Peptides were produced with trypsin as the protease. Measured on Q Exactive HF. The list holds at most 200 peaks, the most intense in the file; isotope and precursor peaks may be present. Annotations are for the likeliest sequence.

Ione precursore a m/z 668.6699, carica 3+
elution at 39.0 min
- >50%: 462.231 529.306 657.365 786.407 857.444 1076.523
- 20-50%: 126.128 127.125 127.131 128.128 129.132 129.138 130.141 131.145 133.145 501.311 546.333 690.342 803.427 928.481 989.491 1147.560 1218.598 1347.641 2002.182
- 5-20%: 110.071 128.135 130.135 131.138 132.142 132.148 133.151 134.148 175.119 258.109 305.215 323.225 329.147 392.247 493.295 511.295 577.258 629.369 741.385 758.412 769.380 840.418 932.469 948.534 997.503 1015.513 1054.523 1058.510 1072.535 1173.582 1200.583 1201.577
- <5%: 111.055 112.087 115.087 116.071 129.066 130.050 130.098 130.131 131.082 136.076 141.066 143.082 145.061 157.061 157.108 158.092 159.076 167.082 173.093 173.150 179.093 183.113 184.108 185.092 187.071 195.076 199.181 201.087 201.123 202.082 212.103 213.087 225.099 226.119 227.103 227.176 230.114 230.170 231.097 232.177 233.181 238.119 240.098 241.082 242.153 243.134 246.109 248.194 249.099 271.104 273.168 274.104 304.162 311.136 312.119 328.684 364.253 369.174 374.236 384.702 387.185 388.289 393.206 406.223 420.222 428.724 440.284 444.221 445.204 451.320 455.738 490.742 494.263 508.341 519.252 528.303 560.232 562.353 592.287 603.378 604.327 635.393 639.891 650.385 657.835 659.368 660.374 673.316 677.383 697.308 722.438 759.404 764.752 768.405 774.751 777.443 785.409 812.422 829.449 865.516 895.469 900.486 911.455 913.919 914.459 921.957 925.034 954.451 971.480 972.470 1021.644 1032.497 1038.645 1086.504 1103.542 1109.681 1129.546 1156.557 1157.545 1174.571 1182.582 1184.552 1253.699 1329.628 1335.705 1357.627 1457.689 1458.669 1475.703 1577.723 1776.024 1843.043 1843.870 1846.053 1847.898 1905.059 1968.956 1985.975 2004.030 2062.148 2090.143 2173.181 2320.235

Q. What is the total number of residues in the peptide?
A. Residue count: 16.

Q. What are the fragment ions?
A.
786.407: b4
657.365: b3
529.306: b2
857.444: b5
1076.523: y10
462.231: y4
1147.560: y11
989.491: y9
1218.598: y12
803.427: y7
501.311: a2
690.342: y6
133.145: reporter ion
928.481: b6
127.131: reporter ion
128.128: reporter ion
130.141: reporter ion
129.132: reporter ion
126.128: reporter ion
129.138: reporter ion
131.145: reporter ion
1347.641: y13
127.125: reporter ion
577.258: y5
128.135: reporter ion
133.151: reporter ion
132.148: reporter ion
131.138: reporter ion
134.148: reporter ion
392.247: b1
130.135: reporter ion
132.142: reporter ion
175.119: y1
758.412: a4
629.369: a3
110.071: H immonium
1201.577: b9
769.380: b4-NH3
932.469: y8
840.418: b5-NH3
997.503: b7-H2O
1054.523: b8-H2O
511.295: b2-H2O
305.215: cleaved tag
1072.535: b8
1173.582: a9
1200.583: y12-H2O
329.147: internal-QEA
1015.513: b7
258.109: internal-QE
1058.510: y10-H2O
1329.628: y13-H2O
274.104: internal-SGE
1129.546: y11-H2O
829.449: a5
1457.689: y14-H2O
387.185: internal-SGEL
384.702: b4-H2O++
420.222: b5-H2O++
311.136: internal-QEA-H2O
560.232: y5-NH3
1475.703: y14
911.455: b6-NH3
900.486: a6
230.114: internal-AAS
1458.669: y14-NH3
1184.552: b9-NH3
240.098: internal-QE-H2O
304.162: y2
445.204: y4-NH3
673.316: y6-NH3
364.253: a1
592.287: b9-H2O++
159.076: internal-AS
914.459: y8-H2O
657.835: b10++
115.087: internal-AA-CO
444.221: y4-H2O
187.071: internal-GE
201.087: internal-EA
213.087: internal-TE-H2O
455.738: b6-H2O++
158.092: y1-NH3
971.480: y9-H2O
112.087: R-NH3 immonium
972.470: y9-NH3
145.061: internal-SG
141.066: internal-AS-H2O
212.103: internal-AAS-H2O
199.181: internal-LL-CO
143.082: internal-AA
243.134: internal-EL
157.108: y1-H2O
130.131: reporter ion
173.093: internal-EA-CO
785.409: y7-H2O
227.176: internal-LL
231.097: internal-TE
131.082: internal-AS-CO

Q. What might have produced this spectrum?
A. (tmtpro)-SHQEAASGELLDGTER
Probability correct: 0.99